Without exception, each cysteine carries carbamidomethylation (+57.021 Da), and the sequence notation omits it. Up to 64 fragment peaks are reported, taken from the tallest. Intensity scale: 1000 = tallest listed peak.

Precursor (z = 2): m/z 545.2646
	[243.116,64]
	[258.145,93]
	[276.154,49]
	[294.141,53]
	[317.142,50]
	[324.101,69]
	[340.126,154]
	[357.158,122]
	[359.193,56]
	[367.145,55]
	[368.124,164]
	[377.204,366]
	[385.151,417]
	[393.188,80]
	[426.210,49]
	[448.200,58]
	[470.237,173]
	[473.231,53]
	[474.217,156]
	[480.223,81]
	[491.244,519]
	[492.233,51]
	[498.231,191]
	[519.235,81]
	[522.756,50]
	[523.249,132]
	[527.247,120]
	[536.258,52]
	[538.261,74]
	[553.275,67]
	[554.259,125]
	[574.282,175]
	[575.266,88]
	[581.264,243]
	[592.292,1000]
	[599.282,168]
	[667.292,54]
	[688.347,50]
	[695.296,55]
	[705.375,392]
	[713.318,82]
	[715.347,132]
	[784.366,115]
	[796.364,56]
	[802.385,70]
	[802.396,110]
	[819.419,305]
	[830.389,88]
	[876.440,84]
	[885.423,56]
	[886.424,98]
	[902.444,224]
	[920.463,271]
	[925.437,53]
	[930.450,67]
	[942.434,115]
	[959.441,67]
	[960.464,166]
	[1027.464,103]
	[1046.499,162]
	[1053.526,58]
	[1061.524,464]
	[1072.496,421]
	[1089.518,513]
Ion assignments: none made
Rank 1: no peptide assigned

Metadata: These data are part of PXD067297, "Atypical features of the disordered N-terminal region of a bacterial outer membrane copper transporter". The sample was prepared from Caulobacter vibrioides NA1000. Experimental condition: strain: NA1000; medium: PYE. The proteins had been digested by trypsin. The spectra were recorded on timsTOF Pro.